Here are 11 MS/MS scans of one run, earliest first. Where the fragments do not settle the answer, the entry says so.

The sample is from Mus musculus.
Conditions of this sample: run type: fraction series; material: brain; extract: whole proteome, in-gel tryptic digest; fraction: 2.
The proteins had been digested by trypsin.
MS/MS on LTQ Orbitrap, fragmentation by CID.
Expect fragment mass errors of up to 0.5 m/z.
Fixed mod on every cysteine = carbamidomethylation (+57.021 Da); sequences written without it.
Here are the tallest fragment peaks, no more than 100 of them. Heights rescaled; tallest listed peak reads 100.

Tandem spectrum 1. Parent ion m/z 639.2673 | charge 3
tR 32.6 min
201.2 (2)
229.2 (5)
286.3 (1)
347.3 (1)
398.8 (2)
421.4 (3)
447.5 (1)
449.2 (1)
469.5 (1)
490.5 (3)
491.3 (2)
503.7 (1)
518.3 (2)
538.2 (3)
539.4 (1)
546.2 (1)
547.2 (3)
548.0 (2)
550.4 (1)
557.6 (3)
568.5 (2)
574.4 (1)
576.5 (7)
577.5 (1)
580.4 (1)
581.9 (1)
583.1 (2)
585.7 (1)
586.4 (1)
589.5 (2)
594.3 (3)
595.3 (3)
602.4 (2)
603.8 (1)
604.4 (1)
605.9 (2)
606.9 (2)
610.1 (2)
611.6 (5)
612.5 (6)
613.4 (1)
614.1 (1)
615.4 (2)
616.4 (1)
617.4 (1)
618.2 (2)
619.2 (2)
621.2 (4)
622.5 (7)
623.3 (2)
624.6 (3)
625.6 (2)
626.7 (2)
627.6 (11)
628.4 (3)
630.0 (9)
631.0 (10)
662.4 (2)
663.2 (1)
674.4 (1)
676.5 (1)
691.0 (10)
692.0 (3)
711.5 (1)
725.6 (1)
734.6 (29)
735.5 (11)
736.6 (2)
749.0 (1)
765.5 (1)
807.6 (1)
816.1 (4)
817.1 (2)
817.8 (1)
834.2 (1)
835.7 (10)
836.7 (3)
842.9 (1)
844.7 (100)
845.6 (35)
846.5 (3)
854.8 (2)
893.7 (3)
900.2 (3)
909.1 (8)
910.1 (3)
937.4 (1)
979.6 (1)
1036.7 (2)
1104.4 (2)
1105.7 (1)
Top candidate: VEGYSGTAGDSMNYHN[+0.9840]GR
Confidence: high, 85%
Could also be: VEGYSGTAGDSMN[+0.9840]YHNGR [very low, 5%]
The site of the modification is ambiguous.
Modified residues: deamidation on N16; Precursor error: -0.1 ppm; Bond coverage: 7 of 17; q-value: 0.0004; Precursor neutral mass: 1914.780 Da
Peak annotations for the leading candidate:
576.5 y10^2+
662.4 y12^2+
691.0 y13^2+
734.6 y14^2+
816.1 y15^2+
844.7 y16^2+
909.1 y17^2+
229.2 b2
201.2 a2
835.7 y16-H2O^2+ or y16-NH3^2+

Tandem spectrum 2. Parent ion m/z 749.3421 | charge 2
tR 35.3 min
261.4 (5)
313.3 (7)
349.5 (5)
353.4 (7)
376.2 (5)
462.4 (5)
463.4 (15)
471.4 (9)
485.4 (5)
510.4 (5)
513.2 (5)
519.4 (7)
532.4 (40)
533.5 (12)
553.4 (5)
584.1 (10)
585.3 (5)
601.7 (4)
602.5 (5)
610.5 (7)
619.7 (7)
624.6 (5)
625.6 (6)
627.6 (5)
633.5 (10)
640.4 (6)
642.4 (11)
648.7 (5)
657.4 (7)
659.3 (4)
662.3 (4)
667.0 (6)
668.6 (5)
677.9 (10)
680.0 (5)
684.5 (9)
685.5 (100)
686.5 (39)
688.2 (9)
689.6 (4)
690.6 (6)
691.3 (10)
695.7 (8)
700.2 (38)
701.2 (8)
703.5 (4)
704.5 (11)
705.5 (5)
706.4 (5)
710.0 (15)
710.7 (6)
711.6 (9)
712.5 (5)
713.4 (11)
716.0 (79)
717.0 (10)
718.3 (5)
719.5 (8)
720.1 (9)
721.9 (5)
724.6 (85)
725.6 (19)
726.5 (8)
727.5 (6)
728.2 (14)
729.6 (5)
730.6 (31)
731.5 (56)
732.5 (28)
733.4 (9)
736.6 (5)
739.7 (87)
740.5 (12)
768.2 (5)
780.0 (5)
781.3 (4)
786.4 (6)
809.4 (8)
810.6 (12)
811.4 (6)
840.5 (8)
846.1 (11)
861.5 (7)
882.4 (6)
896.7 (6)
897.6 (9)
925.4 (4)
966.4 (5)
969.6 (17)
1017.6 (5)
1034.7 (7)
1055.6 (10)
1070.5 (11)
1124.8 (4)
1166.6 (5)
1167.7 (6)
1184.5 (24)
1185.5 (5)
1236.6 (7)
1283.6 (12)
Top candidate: VNVNTEETFSDNK via the M+1 peak
Confidence: high, 90%
Modified residues: none; Bond coverage: 10 of 12; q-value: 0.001; Precursor neutral mass: 1496.670 Da (M+1 peak)
Peak annotations:
376.2 y3
463.4 y4
610.5 y5
840.5 y7
969.6 y8
1070.5 y9
1184.5 y10
1283.6 y11
642.4 y11^2+
313.3 b3
657.4 b6
786.4 b7
1034.7 b9
1236.6 b11
1166.6 y10-H2O
633.5 y11-H2O^2+
510.4 b5-H2O
640.4 b6-NH3
1017.6 b9-NH3
739.7 precursor-H2O^2+
1185.5 y10 M+1

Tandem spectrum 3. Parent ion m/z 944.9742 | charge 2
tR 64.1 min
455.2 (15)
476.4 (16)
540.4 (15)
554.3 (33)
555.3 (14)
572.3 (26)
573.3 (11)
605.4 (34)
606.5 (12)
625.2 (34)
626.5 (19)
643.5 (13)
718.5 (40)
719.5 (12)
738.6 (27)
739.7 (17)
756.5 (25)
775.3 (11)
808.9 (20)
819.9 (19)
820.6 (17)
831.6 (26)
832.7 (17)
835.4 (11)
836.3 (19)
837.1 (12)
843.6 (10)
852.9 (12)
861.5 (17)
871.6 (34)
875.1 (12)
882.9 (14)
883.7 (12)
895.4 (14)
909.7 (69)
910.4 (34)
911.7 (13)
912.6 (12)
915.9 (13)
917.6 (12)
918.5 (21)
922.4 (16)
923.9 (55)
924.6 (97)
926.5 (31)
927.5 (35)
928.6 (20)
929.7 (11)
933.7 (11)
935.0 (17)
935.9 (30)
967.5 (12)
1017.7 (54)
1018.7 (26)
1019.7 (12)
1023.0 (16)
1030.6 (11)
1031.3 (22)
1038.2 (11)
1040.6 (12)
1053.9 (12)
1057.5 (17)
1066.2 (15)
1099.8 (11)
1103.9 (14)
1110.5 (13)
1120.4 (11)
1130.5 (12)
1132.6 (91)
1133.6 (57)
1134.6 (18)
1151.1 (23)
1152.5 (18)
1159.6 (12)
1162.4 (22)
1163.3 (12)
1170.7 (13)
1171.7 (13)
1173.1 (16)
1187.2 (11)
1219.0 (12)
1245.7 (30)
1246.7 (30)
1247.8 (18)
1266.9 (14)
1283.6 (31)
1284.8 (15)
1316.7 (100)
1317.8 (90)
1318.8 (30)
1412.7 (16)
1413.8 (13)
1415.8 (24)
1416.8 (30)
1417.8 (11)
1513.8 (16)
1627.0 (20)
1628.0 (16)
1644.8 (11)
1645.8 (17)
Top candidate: ESQQVALDGELLETMPK via the M+1 peak
Confidence: very high, 99%
Modified residues: none; Bond coverage: 11 of 16; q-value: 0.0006; Precursor neutral mass: 1887.934 Da (M+1 peak)
Peak annotations:
476.4 y4
605.4 y5
718.5 y6
831.6 y7
1017.7 y9
1132.6 y10
1245.7 y11
1316.7 y12
1415.8 y13
572.3 b5
643.5 b6
756.5 b7
1057.5 b10
1170.7 b11
1412.7 b13
1513.8 b14
1644.8 b15
455.2 b4-H2O
554.3 b5-H2O
910.4 b9-H2O
1152.5 b11-H2O
935.9 precursor-H2O^2+
573.3 b5 M+1
606.5 y5 M+1
719.5 y6 M+1
832.7 y7 M+1
1018.7 y9 M+1
1133.6 y10 M+1
1317.8 y12 M+1
1413.8 b13 M+1

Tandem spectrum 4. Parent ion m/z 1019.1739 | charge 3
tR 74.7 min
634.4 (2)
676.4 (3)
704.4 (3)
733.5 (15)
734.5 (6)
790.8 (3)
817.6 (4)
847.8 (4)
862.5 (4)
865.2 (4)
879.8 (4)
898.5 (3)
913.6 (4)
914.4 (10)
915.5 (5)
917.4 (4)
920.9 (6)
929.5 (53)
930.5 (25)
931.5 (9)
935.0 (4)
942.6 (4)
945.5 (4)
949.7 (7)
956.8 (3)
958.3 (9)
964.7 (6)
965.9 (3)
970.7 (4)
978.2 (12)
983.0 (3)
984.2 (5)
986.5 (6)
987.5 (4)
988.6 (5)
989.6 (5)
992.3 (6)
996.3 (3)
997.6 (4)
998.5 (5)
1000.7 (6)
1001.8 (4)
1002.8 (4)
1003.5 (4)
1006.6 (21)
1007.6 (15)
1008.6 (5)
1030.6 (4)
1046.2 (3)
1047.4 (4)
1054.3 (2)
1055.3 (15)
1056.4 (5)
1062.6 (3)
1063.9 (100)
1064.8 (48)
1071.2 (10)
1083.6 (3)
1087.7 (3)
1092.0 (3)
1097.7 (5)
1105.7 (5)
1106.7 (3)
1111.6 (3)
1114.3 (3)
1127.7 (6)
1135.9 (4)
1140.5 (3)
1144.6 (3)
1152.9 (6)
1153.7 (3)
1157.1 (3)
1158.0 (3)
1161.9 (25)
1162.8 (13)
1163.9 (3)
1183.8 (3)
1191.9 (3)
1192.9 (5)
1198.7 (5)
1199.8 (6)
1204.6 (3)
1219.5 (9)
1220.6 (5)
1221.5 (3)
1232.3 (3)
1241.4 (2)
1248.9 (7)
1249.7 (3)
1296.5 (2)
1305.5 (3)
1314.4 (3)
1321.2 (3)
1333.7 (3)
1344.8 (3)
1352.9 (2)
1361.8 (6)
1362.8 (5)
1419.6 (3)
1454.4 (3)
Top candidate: M[+15.9949]ADHYVPVPGGPNNNNYANVELILDIAK via the M+1 peak
Confidence: low, 50%
Could also be: M[+15.9949]ADHYVPVPGGPNN[+0.9840]NNYANVELILDIAK [very low, 10%]; M[+15.9949]ADHYVPVPGGPNNN[+0.9840]NYANVELILDIAK [very low, 10%]; M[+15.9949]ADHYVPVPGGPN[+0.9840]NNNYANVELILDIAK [very low, 5%]; none of these [very low, 25%]
Precursor neutral mass: 3054.500 Da (M+1 peak)
Peak annotations for the leading candidate:
914.4 y8
1127.7 y10
1198.7 y11
1361.8 y12
958.3 y17^2+
1063.9 y20^2+
1161.9 y22^2+
634.4 b5
929.5 b8
1083.6 b10
1140.5 b11
1071.2 b20^2+
1219.5 b12-H2O
733.5 b14^2+ or b6
915.5 y8 M+1
930.5 b8 M+1
1220.6 b12-H2O M+1

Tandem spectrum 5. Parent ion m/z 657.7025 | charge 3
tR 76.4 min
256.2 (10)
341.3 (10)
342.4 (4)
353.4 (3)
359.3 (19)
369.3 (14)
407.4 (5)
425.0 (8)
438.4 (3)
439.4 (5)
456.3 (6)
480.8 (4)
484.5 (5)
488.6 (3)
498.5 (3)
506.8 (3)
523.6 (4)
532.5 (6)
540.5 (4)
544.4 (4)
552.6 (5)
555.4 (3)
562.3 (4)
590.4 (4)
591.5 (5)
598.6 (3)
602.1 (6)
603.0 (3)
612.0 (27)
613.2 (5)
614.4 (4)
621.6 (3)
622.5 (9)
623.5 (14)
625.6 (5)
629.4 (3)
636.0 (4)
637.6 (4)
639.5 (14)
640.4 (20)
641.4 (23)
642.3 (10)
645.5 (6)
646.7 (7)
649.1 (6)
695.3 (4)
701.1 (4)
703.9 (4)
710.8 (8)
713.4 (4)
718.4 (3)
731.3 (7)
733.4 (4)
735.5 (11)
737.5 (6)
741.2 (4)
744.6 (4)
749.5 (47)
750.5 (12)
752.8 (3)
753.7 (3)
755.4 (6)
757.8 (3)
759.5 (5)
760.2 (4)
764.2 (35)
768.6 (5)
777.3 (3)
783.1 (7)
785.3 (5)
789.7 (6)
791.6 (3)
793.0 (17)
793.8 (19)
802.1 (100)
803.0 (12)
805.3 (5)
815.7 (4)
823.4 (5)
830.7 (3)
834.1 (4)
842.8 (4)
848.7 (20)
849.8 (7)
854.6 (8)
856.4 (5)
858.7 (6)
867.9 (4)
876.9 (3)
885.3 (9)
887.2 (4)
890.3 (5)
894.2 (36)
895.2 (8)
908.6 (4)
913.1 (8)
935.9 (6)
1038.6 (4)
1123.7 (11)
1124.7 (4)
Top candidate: AIAIPVDLDSQVNN[+0.9840]LFLK
Confidence: low, 50%
Could also be: AIAIPVDLDSQVN[+0.9840]NLFLK [low, 45%]
The site of the modification is ambiguous.
Precursor neutral mass: 1970.086 Da
Peak annotations for the leading candidate:
407.4 y3
749.5 y6
848.7 y7
802.1 y14^2+
894.2 y16^2+
256.2 b3
369.3 b4
908.6 b9
1123.7 b11
612.0 b12^2+
913.1 b17^2+
793.0 y14-H2O^2+
885.3 y16-H2O^2+
793.8 b8 or y14-NH3^2+
750.5 y6 M+1
849.8 y7 M+1
1124.7 b11 M+1

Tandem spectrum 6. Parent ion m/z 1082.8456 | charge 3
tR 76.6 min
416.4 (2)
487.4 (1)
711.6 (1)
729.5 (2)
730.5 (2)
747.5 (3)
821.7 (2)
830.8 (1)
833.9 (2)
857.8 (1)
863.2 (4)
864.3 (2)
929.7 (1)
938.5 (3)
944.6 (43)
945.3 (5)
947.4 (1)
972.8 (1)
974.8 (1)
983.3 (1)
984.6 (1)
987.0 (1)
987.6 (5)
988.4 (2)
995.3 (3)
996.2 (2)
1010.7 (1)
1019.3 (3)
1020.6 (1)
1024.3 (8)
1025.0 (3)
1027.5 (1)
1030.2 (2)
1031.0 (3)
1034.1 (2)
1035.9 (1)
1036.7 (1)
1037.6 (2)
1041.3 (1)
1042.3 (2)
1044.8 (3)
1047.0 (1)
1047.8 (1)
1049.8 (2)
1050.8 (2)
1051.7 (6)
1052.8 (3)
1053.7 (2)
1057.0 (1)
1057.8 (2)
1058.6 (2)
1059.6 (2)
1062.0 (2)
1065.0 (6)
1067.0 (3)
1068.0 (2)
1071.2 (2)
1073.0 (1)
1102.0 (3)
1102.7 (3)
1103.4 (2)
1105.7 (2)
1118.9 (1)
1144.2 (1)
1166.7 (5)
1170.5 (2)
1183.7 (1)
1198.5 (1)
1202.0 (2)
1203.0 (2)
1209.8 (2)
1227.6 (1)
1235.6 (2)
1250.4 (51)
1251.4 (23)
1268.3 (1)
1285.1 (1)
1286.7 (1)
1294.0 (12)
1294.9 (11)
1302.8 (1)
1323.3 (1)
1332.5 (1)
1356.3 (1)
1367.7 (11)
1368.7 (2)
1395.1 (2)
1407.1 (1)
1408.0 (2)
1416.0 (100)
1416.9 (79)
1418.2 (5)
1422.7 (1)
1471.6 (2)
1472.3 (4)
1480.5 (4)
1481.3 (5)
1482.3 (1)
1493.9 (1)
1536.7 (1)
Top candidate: ASQEPFSPAEDVMETDLLEGLAAN[+0.9840]QDRPSK
Confidence: moderate, 65%
Could also be: ASQEPFSPAEDVMETDLLEGLAANQ[+0.9840]DRPSK [very low, 20%]; none of these [very low, 15%]
The site of the modification is ambiguous.
Precursor neutral mass: 3245.515 Da
Peak annotations for the leading candidate:
987.6 y9
995.3 y18^2+
1294.0 y24^2+
1367.7 y25^2+
1416.0 y26^2+
944.6 y26^3+
416.4 b4
747.5 b7
1250.4 b24-H2O^2+ or y23^2+

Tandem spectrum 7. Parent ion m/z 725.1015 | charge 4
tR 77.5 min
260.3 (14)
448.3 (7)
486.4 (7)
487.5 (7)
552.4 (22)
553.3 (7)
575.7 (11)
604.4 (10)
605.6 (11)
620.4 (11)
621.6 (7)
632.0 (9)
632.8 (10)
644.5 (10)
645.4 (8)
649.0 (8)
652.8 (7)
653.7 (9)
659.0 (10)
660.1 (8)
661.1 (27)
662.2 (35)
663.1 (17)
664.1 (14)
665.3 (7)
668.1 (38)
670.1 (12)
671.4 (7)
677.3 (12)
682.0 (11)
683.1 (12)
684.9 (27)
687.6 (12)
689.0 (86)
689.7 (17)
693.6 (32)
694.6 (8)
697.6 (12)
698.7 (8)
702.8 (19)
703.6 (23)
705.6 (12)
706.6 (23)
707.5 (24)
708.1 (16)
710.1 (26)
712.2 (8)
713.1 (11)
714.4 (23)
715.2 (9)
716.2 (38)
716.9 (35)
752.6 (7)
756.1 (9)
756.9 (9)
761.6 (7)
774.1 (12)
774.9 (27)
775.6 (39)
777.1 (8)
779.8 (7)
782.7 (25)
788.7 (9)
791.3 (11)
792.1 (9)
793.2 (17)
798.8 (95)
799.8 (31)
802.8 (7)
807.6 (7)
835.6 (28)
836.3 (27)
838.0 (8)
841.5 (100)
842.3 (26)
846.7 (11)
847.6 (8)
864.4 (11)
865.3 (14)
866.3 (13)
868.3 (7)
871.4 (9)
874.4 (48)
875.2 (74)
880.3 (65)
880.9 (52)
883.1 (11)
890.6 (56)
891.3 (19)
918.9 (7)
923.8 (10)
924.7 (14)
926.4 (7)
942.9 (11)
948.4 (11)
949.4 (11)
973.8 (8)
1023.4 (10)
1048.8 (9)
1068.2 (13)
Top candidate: AGTFQAFEQFGQQLLAHGHYASPEIK, carrying a sodium ion in place of a proton (+21.982 Da) at an undetermined site
Confidence: high, 90%
Precursor neutral mass: 2896.377 Da
Peak annotations:
260.3 y2
486.4 y4
644.5 y6
807.6 y7
662.2 y12^2+
782.7 y14^2+
846.7 y15^2+
875.2 y16^2+
841.5 y22^3+
874.4 b8
788.7 b14^2+
926.4 y8-H2O
880.3 b16^2+ or b24^3+

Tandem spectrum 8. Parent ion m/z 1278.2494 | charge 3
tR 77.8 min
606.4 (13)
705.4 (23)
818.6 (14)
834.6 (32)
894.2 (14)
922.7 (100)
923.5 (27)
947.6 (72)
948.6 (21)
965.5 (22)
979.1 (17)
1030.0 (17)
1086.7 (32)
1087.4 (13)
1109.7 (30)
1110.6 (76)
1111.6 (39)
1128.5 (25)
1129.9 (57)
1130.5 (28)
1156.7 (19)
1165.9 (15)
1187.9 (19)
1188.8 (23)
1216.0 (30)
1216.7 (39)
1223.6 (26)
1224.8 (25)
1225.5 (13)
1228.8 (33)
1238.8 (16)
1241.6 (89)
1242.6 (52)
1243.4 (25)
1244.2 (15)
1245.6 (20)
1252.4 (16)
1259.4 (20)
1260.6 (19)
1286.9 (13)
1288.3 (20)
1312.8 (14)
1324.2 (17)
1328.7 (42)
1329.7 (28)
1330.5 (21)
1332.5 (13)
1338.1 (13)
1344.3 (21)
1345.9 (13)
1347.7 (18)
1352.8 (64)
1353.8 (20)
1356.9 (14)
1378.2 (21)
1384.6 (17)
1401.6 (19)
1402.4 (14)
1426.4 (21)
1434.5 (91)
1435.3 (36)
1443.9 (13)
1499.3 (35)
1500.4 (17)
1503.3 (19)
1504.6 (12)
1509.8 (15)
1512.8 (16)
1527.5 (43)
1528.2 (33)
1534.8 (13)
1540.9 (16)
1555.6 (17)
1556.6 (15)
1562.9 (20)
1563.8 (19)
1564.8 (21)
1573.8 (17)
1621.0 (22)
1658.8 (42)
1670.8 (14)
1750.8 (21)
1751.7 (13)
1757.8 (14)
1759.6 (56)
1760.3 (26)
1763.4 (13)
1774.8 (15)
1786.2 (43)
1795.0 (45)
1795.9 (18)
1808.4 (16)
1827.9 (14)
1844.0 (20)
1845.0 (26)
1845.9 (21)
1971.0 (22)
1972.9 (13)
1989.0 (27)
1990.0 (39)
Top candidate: SIQYTDAGEYICTASNTIGQDSQSMYLEVQYAPK via the M+1 peak
Confidence: moderate, 70%
Could also be: none of these [very low, 30%]
Precursor neutral mass: 3831.726 Da (M+1 peak)
Peak annotations:
606.4 y5
705.4 y6
834.6 y7
947.6 y8
1110.6 y9
1328.7 y11
1658.8 y14
894.2 y15^2+
1844.0 y16
922.7 y16^2+
979.1 y17^2+
1030.0 y18^2+
1086.7 y19^2+
1129.9 y20^2+
1165.9 y21^2+
1216.0 y22^2+
1352.8 y24^2+
1434.5 y25^2+
1527.5 y27^2+
1562.9 y28^2+
1670.8 y30^2+
965.5 b9
1128.5 b10
1401.6 b12
1573.8 b14
1774.8 b16
1989.0 b18
1188.8 b22^2+
1759.6 b31^2+
1795.0 b32^2+
1384.6 b12-NH3
1757.8 b16-NH3
1971.0 b18-H2O
1223.6 b11-H2O or y10-H2O
1241.6 y10 or b11
948.6 y8 M+1
1111.6 y9 M+1
1329.7 y11 M+1
1845.0 y16 M+1
1990.0 b18 M+1

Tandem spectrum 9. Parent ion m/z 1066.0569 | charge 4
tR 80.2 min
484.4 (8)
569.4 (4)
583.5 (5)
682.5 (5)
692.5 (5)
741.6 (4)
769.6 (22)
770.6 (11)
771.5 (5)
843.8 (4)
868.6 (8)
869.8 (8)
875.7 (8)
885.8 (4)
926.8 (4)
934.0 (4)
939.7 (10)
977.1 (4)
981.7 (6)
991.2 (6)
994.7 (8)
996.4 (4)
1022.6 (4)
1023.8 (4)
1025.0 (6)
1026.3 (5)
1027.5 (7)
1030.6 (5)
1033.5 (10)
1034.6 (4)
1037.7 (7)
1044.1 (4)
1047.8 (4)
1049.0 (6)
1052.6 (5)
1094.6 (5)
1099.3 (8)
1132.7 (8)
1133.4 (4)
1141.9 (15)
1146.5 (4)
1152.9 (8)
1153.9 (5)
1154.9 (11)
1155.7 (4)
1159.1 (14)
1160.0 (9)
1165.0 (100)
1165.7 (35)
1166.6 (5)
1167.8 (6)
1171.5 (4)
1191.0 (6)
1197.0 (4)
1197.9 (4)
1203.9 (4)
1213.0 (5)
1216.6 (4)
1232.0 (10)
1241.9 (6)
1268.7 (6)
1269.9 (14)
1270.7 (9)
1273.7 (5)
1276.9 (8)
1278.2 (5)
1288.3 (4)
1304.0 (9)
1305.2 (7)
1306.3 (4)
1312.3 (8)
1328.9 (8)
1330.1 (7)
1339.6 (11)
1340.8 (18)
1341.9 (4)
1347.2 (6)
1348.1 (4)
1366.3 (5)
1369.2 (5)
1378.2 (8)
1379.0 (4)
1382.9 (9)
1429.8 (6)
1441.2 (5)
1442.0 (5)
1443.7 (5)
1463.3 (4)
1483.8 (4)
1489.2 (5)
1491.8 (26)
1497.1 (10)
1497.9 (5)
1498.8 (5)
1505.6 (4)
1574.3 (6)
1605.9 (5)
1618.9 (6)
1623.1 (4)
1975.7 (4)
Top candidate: KLLVDSLPPSTKPFQ[+0.9840]EAQSELNQAAADLNQSAGEVVHATR
Confidence: very low, 35%
Could also be: KLLVDSLPPSTKPFQEAQ[+0.9840]SELNQAAADLNQSAGEVVHATR [very low, 15%]; KLLVDSLPPSTKPFQEAQSELNQAAADLNQ[+0.9840]SAGEVVHATR [very low, 10%]; KLLVDSLPPSTKPFQEAQSELNQAAADLN[+0.9840]QSAGEVVHATR [very low, 10%]; none of these [very low, 30%]
The site of the modification is ambiguous.
Precursor neutral mass: 4260.198 Da
Peak annotations for the leading candidate:
484.4 y4
583.5 y5
682.5 y6
868.6 y8
939.7 y9
1154.9 y11
1268.7 y12
1033.5 y20^2+
1491.8 y28^2+
1165.0 y33^3+
1340.8 y38^3+
769.6 b7
991.2 b18^2+
1099.3 b20^2+
1213.0 b22^2+
1276.9 b23^2+
1312.3 b24^2+
1159.1 y33-H2O^3+
1232.0 y35^3+ or y24-H2O^2+
1497.1 y14 or b28^2+
770.6 b7 M+1

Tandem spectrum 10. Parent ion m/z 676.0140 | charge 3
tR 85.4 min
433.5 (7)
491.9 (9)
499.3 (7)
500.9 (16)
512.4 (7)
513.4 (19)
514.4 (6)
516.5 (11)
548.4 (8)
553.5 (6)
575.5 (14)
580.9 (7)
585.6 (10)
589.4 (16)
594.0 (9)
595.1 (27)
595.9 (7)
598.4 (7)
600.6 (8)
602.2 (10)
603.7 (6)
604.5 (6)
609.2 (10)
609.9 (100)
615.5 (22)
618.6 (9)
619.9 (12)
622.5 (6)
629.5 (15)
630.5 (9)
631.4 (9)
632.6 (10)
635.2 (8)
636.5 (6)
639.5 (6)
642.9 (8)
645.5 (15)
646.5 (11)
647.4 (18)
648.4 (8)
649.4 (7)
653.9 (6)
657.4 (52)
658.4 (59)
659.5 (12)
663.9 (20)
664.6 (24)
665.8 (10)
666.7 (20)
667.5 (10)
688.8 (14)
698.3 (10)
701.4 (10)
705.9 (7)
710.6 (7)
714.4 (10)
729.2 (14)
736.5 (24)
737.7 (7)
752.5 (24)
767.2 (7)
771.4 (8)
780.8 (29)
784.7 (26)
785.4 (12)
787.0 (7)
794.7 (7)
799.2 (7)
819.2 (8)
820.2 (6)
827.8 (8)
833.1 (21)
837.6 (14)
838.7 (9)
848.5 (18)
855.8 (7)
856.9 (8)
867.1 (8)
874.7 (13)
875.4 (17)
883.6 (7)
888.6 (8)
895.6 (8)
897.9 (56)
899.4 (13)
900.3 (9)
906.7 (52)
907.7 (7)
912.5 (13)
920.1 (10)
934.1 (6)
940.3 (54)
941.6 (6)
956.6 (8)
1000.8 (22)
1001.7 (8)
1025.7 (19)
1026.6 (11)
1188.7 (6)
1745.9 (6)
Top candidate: NVEYTFTGIYTFESLIK via the M+1 peak
Confidence: very high, 99%
Modified residues: none; Bond coverage: 7 of 16; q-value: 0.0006; Precursor neutral mass: 2025.020 Da (M+1 peak)
Peak annotations:
736.5 y6
837.6 y7
1000.8 y8
500.9 y8^2+
906.7 y15^2+
912.5 b8
1025.7 b9
513.4 b9^2+
1188.7 b10
595.1 b10^2+
645.5 b11^2+
883.6 b15^2+
940.3 b16^2+
548.4 y9-H2O^2+
897.9 y15-H2O^2+
874.7 b15-H2O^2+
589.4 y5 or b5-H2O
737.7 y6 M+1
838.7 y7 M+1
1001.7 y8 M+1
1026.6 b9 M+1

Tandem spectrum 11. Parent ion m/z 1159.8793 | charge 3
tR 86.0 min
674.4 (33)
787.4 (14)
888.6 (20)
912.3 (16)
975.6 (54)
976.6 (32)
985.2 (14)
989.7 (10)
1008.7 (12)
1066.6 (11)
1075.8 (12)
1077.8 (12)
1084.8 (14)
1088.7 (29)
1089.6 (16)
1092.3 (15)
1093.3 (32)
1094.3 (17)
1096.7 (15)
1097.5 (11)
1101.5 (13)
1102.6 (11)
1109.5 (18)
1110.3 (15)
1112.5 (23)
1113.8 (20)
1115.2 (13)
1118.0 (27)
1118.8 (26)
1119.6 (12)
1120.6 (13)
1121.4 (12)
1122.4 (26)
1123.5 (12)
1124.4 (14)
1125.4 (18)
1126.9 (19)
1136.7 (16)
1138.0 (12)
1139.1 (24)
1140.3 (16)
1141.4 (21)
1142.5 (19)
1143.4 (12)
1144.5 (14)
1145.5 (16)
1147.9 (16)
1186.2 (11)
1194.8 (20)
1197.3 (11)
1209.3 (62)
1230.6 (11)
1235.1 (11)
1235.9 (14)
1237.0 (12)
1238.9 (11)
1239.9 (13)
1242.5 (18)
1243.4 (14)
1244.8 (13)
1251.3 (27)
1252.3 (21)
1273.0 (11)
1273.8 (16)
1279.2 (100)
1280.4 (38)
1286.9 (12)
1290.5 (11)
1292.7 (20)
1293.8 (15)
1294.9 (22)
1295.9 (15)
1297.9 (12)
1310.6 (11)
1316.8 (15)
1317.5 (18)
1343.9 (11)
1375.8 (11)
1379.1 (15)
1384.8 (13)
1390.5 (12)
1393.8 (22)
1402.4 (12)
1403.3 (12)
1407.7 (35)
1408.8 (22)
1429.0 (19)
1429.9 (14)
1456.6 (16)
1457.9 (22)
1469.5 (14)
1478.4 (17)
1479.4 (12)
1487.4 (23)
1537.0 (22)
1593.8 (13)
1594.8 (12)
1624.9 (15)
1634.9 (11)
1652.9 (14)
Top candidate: MSSFLHIGDICSLYAEGSTN[+0.9840]GFISTLGLVDDR via the M+1 peak
Confidence: high, 90%
Modified residues: deamidation on N20; Bond coverage: 15 of 31; Precursor neutral mass: 3476.616 Da (M+1 peak)
Peak annotations:
674.4 y6
787.4 y7
888.6 y8
975.6 y9
1088.7 y10
1292.7 y12
1407.7 y13
1652.9 y16
1008.7 y19^2+
1456.6 y27^2+
1101.5 b10
1624.9 b14
985.2 b18^2+
1093.3 b20^2+
1402.4 b26^2+
1487.4 b28^2+
1537.0 b29^2+
976.6 y9 M+1
1089.6 y10 M+1
1102.6 b10 M+1
1293.8 y12 M+1
1408.8 y13 M+1